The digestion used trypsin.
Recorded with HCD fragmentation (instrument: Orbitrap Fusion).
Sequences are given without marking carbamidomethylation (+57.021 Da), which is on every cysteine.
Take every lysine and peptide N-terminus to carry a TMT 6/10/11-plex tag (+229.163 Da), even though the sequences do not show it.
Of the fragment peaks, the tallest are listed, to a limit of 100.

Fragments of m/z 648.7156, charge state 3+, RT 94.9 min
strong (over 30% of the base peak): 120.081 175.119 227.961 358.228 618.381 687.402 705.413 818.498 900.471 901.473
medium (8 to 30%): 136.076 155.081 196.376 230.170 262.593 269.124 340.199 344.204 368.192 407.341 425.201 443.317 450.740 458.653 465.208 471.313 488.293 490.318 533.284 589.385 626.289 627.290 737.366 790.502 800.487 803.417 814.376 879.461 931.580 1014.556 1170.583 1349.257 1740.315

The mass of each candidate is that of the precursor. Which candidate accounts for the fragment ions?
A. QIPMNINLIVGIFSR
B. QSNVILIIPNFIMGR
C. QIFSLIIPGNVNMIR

Answer: C
Looking at matched b and y ions, we get 3 for A, 3 for B and 11 for C.

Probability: 0.99
Ion assignments: 120.081 -> imm. F, 155.081 -> int(PG), 175.119 -> y1, 230.170 -> cleaved tag, 269.124 -> int(PGN), 358.228 -> b1, 368.192 -> int(PGNV), 443.317 -> a2, 450.740 -> y8²⁺, 471.313 -> b2, 533.284 -> y4, 618.381 -> b3, 687.402 -> b4-H2O, 705.413 -> b4, 790.502 -> a5, 800.487 -> b5-H2O, 803.417 -> y7, 818.498 -> b5, 900.471 -> y8, 901.473 -> y8 isotope, 931.580 -> b6